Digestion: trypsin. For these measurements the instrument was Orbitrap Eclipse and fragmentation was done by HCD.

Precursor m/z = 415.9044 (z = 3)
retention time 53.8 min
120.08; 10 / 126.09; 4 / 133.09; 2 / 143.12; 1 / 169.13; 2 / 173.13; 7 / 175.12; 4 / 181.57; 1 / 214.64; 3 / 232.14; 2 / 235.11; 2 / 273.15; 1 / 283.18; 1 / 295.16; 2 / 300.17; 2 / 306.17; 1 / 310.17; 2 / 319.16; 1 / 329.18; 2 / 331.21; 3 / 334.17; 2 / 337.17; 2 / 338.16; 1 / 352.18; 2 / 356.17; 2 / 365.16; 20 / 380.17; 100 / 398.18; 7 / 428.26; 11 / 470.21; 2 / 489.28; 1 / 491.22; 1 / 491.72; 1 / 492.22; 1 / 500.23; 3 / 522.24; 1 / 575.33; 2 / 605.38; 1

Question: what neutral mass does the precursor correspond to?
Neutral mass: 1244.691 Da; formula: (m/z − 1.00728) × 3.

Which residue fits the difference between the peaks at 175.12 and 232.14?
With a residue mass of 57.02, glycine (G) matches the gap of 57.02.

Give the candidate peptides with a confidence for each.
1. SAK(ac)AGLTFPVGR: 85%
2. (ac)-SAKAGLTFPVGR: 10%
The site of the modification is ambiguous.

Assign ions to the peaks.
175.12 → y1
232.14 → y2
331.21 → y3
428.26 → y4
214.64 → y4²⁺
575.33 → y5
329.18 → b3
120.08 → imm F
126.09 → imm K(ac)-NH3
143.12 → imm K(ac)

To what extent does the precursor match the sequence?
The deviation from the calculated m/z of 415.9032 is +2.9 ppm.